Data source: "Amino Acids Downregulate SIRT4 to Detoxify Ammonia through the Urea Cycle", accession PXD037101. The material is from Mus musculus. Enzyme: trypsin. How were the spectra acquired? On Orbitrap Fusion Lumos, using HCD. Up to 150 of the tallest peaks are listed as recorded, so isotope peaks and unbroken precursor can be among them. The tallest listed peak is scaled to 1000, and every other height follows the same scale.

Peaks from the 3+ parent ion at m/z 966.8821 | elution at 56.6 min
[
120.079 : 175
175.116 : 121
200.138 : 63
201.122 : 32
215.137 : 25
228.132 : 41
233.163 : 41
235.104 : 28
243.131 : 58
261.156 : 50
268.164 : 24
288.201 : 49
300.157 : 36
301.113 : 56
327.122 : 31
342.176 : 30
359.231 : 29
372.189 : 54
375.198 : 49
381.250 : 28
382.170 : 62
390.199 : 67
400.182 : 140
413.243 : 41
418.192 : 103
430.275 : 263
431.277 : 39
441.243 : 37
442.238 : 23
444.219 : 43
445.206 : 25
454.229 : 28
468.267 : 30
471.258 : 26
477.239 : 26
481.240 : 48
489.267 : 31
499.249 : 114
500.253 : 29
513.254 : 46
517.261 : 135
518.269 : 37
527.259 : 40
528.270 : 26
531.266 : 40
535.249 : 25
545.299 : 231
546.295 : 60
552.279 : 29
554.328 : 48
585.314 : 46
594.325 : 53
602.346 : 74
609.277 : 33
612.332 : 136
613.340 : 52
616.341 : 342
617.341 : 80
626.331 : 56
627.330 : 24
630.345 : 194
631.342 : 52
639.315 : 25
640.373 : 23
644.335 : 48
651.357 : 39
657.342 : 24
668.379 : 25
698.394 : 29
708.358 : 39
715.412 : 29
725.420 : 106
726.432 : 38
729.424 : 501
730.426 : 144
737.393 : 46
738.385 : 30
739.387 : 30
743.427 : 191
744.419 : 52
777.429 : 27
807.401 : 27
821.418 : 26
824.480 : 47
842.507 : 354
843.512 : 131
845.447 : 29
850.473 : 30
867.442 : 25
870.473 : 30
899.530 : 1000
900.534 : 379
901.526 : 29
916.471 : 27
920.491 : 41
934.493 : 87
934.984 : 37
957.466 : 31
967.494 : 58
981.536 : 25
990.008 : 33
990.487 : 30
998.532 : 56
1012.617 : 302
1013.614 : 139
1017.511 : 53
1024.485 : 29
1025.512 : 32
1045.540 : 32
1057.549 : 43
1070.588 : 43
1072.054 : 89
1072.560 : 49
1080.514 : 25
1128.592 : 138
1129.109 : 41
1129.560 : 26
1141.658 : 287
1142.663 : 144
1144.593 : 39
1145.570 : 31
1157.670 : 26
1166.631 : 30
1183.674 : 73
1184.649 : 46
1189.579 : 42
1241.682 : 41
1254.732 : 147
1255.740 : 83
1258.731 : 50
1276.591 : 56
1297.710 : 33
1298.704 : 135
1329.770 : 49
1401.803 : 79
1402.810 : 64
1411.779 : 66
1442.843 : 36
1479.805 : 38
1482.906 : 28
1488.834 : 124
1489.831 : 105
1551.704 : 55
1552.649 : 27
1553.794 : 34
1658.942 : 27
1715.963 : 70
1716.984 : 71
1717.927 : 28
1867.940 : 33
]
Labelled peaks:
  175.116 y1
  288.201 y2
  430.275 y4
  545.299 y5
  616.341 y6
  729.424 y7
  899.530 y9
  1012.617 y10
  1141.658 y11
  1254.732 y12
  1401.803 y13
  1488.834 y14
  1658.942 y16
  1715.963 y17
  418.192 b5
  517.261 b6
  630.345 b7
  743.427 b8
  842.507 b9
  1070.588 b11
  1183.674 b12
  1297.710 b14
  413.243 y4-NH3
  528.270 y5-NH3
  300.157 y6-NH3++
  301.113 b4-H2O
  400.182 b5-H2O
  499.249 b6-H2O
  612.332 b7-H2O
  725.420 b8-H2O
  824.480 b9-H2O
  1166.631 b12-NH3
  1479.805 b16-H2O
  390.199 a5
  489.267 a6
  602.346 a7
  200.138 internal NL-CO
  215.137 internal LE-CO
  228.132 internal NL
  243.131 internal LE
  342.176 internal NNL
  441.243 internal IVNN
  120.079 immonium F
  431.277 y4 iso1
  500.253 b6-H2O iso1
  518.269 b6 iso1
  613.340 b7-H2O iso1
  617.341 y6 iso1
  631.342 b7 iso1
  730.426 y7 iso1
  843.512 b9 iso1
  900.534 y9 iso1
  1013.614 y10 iso1
  1142.663 y11 iso1
  1255.740 y12 iso1
  1402.810 y13 iso1
  1489.831 y14 iso1
Best hit: SGSSVVLIVNNLGGLSFLELGIIADAAIR
Confidence: secure
Close rivals: nothing close
Calculated monoisotopic mass: 2897.6226 Da
Precursor error: +0.6 ppm
Backbone bonds with an ion: 21 of 28
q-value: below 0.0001
Source protein: Triokinase/FMN cyclase (Tkfc, Q8VC30)
Species: Mus musculus
Residues the ladder does not order: S1-V5, G21-I22
Apparently also in the isolation window: LSDQTVLFQGAGEAALGIAHLVVMAMEK (3+, m/z 967.17): b2 201.122, y5 609.277, y8 920.491, y9 1057.549, y10 1128.592, y13 1411.779